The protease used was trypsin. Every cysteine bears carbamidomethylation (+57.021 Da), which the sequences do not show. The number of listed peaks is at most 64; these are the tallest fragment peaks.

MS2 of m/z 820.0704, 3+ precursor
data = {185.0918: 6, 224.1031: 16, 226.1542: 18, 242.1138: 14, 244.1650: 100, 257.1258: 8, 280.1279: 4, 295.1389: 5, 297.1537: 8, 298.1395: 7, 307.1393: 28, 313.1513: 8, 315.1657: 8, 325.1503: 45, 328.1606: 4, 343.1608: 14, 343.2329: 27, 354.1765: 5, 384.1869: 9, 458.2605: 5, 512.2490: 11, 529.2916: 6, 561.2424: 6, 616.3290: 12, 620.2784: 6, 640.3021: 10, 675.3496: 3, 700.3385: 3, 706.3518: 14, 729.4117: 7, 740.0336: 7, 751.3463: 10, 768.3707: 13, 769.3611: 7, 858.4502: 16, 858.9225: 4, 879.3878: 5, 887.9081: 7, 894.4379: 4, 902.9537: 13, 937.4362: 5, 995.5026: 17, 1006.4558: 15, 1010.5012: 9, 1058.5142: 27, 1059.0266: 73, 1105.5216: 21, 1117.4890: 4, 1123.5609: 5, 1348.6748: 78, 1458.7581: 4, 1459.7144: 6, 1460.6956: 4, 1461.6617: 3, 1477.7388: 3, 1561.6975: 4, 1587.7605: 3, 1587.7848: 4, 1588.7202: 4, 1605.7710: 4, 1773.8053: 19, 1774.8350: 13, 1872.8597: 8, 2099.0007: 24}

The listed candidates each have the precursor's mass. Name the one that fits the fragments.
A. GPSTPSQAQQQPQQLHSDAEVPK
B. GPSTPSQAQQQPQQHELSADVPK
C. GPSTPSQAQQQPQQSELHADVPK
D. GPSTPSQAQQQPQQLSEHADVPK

The answer is B. Tally of matched b and y ions: 8 for A, 13 for B, 10 for C and 10 for D.

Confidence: 0.99
Fragment matches: 185.0918 int. PS; 224.1031 b(3)-H2O+; 226.1542 y(2)-H2O+; 242.1138 b(3)+; 244.1650 y(2)+; 257.1258 int. QQ; 295.1389 int. PSQ-H2O; 313.1513 int. PSQ; 315.1657 a(4)+; 325.1503 b(4)-H2O+; 328.1606 int. QAQ; 343.1608 b(4)+; 343.2329 y(3)+; 354.1765 int. QQP; 384.1869 int. PSQA; 458.2605 y(4)+; 529.2916 y(5)+; 616.3290 y(6)+; 620.2784 int. PQQHE; 640.3021 int. PSQAQQ; 729.4117 y(7)+; 858.4502 y(8)+; 995.5026 y(9)+; 1058.5142 y(19)++; 1123.5609 y(10)+; 1348.6748 y(12)+; 1458.7581 y(13)-H2O+; 1459.7144 y(13)-NH3+; 1587.7848 y(14)-NH3+; 2099.0007 y(19)-NH3+